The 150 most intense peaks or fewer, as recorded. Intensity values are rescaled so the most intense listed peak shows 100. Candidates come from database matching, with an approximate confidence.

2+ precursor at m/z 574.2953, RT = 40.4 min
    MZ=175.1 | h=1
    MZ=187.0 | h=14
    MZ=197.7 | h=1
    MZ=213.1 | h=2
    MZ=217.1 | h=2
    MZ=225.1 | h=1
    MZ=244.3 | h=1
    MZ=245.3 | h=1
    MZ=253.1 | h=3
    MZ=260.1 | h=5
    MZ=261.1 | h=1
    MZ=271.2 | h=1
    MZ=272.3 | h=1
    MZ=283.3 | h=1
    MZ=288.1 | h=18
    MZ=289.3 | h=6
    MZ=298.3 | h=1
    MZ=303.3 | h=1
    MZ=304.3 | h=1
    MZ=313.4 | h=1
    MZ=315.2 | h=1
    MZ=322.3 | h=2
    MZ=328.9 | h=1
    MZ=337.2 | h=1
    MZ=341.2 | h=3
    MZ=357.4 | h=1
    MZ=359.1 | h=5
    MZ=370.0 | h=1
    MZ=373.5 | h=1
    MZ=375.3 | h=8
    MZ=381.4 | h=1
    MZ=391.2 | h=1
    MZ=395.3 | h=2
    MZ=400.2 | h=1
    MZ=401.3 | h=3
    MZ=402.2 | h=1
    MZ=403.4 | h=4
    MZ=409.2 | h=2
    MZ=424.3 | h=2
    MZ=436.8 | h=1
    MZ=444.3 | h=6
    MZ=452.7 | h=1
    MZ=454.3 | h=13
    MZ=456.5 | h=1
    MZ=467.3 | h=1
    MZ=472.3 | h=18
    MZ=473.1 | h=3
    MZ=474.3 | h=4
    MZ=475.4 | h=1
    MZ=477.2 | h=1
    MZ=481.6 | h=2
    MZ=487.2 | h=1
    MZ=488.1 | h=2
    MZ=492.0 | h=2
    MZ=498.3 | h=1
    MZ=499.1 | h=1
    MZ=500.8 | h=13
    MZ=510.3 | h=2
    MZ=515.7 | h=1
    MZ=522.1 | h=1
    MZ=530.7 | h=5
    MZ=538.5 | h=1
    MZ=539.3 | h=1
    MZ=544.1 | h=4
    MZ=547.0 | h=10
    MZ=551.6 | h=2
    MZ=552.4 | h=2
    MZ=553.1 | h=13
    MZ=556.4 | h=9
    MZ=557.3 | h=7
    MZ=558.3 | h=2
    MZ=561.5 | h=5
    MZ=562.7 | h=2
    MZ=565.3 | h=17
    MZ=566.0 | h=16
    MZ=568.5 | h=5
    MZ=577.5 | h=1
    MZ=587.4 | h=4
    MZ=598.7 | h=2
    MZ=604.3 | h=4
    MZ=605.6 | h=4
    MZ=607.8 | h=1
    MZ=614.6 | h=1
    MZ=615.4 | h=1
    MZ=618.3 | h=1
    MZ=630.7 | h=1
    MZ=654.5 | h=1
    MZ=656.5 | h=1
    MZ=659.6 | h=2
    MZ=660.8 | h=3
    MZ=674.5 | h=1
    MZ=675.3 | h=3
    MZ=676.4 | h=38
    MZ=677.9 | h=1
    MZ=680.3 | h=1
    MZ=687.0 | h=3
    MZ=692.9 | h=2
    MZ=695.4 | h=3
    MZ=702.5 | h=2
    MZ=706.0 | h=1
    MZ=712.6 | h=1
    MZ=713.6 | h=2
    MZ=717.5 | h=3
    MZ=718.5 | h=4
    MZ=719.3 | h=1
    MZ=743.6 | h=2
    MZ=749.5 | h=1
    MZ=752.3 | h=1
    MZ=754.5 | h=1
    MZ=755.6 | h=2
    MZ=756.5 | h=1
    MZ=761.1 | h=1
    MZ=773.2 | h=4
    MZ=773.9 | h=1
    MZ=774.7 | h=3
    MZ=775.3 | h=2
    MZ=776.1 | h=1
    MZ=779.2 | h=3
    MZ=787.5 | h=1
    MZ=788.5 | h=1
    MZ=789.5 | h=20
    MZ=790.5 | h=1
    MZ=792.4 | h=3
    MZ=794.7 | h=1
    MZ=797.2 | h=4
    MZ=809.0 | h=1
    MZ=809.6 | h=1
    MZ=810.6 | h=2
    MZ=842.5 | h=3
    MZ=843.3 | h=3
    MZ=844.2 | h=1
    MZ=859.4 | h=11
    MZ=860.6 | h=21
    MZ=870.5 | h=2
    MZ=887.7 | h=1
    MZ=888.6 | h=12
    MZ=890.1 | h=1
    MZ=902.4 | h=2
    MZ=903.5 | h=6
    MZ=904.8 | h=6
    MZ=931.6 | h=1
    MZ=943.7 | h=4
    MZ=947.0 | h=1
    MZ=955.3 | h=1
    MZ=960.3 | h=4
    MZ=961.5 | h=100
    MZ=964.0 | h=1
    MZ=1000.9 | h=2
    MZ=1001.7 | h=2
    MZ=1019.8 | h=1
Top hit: SVGDLN(+0.98)SVDLK [very high]
Formula: C48H82N12O20 | Precursor mass error: -0.7 ppm | Matched intensity: 43% | Backbone bonds with an ion: 7 of 10 | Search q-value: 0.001 | Neutral mass: 1146.576 Da
Assigned peaks:
* 375.3 = y3
* 474.3 = y4
* 561.5 = y5
* 676.4 = y6
* 789.5 = y7
* 961.5 = y9
* 187.0 = b2
* 359.1 = b4
* 472.3 = b5
* 587.4 = b6
* 888.6 = b9
* 341.2 = b4-H2O
* 454.3 = b5-H2O
* 755.6 = b8-H2O
* 565.3 = p-H2O++
* 473.1 = b5 isotope
* 475.4 = y4 isotope
* 756.5 = b8-H2O isotope
* 790.5 = y7 isotope

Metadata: The sample comes from Arabidopsis thaliana. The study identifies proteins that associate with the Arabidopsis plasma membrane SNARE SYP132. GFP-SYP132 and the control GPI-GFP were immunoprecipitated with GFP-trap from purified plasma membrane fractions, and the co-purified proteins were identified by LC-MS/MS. Sample details: material: plasma membrane fraction, GFP-trap co-immunoprecipitate. Digestion was done with trypsin. Acquisition: CID on LTQ Orbitrap Elite. Fragments were measured at unit resolution, so match them within 0.5 m/z.